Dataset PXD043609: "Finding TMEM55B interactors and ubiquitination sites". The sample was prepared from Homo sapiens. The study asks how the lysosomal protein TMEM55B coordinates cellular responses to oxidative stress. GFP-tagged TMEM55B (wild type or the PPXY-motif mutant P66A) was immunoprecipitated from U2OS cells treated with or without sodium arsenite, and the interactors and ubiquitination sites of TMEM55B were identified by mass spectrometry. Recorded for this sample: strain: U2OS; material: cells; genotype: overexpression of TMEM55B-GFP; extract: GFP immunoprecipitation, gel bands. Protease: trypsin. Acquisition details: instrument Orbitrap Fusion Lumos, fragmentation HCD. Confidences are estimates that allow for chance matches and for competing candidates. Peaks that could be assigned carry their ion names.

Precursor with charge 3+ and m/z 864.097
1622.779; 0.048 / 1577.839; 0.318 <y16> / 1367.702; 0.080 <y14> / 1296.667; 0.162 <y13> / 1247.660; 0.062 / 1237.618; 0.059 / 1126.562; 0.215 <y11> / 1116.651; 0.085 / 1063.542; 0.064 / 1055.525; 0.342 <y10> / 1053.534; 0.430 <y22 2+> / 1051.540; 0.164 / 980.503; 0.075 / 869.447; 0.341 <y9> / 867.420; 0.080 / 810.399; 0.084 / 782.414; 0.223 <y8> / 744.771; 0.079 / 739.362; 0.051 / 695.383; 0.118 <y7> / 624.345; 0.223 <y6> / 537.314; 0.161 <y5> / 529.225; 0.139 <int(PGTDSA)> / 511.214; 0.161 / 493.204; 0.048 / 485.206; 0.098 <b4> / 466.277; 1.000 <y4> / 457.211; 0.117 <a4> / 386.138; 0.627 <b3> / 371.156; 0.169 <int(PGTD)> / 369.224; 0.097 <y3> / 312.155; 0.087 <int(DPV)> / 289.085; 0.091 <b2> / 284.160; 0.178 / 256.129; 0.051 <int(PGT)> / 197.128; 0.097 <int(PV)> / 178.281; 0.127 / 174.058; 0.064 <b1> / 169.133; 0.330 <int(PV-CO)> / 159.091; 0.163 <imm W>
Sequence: (+42.01)-MDPVPGTDSAPLAGLAWSSASAPPPR - 90%
PTMs: acetylation on the N-terminus | Elemental formula: C114H176N30O37S | Calculated monoisotopic mass: 2589.2533 Da | Share of listed intensity explained: 81% | Bond coverage: 16 of 25 | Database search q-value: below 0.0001 | Species: Homo sapiens | Observed mass: 2589.269 Da | Residues the ladder does not order: P5-A10, P11-L12, G14-L15, P24-R26